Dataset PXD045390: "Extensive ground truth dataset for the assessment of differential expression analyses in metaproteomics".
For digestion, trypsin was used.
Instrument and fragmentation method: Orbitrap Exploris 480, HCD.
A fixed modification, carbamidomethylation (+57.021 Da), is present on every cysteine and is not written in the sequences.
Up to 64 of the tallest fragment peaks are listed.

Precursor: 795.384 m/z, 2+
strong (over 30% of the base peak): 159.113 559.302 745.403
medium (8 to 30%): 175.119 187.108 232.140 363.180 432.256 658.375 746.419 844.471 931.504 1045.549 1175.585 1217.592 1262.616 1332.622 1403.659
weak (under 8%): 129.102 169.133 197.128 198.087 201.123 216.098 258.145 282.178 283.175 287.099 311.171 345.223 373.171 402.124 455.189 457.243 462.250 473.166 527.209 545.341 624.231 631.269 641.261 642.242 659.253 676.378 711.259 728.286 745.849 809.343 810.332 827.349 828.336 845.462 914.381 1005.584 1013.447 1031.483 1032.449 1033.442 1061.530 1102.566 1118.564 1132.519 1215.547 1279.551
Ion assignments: 175.119 (y1 +R); 232.140 (y2 +G); 363.180 (y3 +M); 462.250 (y4 +V); 559.302 (y5 +P); 658.375 (y6 +V); 745.403 (y7 +S); 844.471 (y8 +V); 931.504 (y9 +S); 1045.549 (y10 +N); 1102.566 (y11 +G); 1217.592 (y12 +N[Deamidated]); 1332.622 (y13 +D); 1403.659 (y14 +A); 187.108 (b2 +SV); 258.145 (b3 +A); 373.171 (b4 +D); 527.209 (b6-H2O); 642.242 (b7-NH3); 728.286 (b8-H2O); 827.349 (b9-H2O); 828.336 (b9-NH3); 914.381 (b10-H2O); 1013.447 (b11-H2O); 159.113 (a2); 169.133 (int VP-CO); 197.128 (int VP); 287.099 (int N[Deamidated]GN); 402.124 (int DN[Deamidated]GN)
Top hit: SVADN[Deamidated]GNSVSVPVMGR 99%
Monoisotopic mass: 1588.7515 Da; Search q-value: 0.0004